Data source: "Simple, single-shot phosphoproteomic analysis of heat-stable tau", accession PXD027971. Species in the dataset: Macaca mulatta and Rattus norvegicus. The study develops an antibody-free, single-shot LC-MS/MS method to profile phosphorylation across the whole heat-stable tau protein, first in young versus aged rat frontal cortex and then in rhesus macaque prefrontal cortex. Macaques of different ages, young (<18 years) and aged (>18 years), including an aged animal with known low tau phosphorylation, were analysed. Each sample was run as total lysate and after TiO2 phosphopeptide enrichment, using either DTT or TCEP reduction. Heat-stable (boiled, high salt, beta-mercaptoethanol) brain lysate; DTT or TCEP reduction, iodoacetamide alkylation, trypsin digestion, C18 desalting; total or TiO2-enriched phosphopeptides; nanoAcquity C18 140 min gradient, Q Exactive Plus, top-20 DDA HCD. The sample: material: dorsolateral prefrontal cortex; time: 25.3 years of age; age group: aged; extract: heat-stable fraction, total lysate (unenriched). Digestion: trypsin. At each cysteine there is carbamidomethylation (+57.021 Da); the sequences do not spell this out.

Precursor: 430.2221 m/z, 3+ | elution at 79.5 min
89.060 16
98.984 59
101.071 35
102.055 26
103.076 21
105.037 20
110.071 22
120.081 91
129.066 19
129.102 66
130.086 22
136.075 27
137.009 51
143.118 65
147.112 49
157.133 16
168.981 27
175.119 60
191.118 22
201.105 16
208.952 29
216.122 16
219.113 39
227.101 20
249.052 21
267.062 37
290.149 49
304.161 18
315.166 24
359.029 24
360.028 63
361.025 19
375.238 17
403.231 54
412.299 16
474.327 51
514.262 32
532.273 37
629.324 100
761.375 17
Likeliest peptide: FAALEQPEVER - secure
Formula: C57H89N15O19
Calculated mass: 1287.6459 Da
Precursor error: -1.1 ppm
Share of listed intensity explained: 43%
Bond coverage: 7 of 10
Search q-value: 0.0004
Stretches of unproven order: F1-A2, P7-V9
Matched peaks:
mz,ion
101.071,immonium Q
102.055,immonium E
120.081,immonium F
175.119,y1
191.118,a2
219.113,b2
290.149,b3
304.161,y2
315.166,y5 2+
375.238,a4
403.231,b4
514.262,b5-H2O
532.273,b5
629.324,y5